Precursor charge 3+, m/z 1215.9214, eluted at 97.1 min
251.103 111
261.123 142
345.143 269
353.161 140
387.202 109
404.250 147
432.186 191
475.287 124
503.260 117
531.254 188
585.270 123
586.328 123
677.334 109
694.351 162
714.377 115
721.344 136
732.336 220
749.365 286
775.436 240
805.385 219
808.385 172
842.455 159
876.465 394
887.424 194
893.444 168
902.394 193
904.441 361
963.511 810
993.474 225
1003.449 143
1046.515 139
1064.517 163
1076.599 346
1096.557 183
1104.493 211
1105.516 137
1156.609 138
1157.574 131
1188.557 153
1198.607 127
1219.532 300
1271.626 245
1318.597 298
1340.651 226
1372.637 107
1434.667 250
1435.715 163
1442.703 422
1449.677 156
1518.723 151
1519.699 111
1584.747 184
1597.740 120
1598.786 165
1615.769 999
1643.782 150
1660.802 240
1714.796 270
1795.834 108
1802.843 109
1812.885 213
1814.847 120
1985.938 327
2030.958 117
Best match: AFPYGNVAFPHLTSSAPSWPSLVDTTKQWDYY
Posterior probability: 90%
Next best: none in contention
Formula: C173H237N39O49 | Theoretical neutral mass: 3644.7252 Da | Precursor error: +4.7 ppm | Explained intensity: 40% | Source protein: Pre-mRNA 3'-end-processing factor FIP1 (Fip1l1, Q9D824) | Residues: 408-439 | Measured neutral mass: 3644.742 Da | Termini: one end was not made by the enzyme | Order taken from the database: A1-V7, A8-P10, H11-A16, P17-W19, S21-L22, K27-D30
Peak labels:
y2	345.14
internal-PYGN	432.19
internal-PYGNV	531.25
b7-NH3	732.34
b7	749.37
y13++	808.39
y6	902.39
y16++	993.47
y7	1003.45
b10-H2O	1046.52
b10	1064.52
y8	1104.49
y9	1219.53
b24++	1271.63
y10	1318.60
y12	1518.72
y13-H2O	1597.74
y13	1615.77
b16-NH3	1643.78
b16	1660.80
y16	1985.94
b19	2030.96

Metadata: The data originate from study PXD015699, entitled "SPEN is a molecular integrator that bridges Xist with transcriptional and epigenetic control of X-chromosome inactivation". Sampled organism(s): Mus musculus. Sample details: material: nuclear extract; extract: GFP-trap immunoprecipitate. Enzyme used for proteolysis: trypsin. Run on Q Exactive HF-X, fragmented with HCD.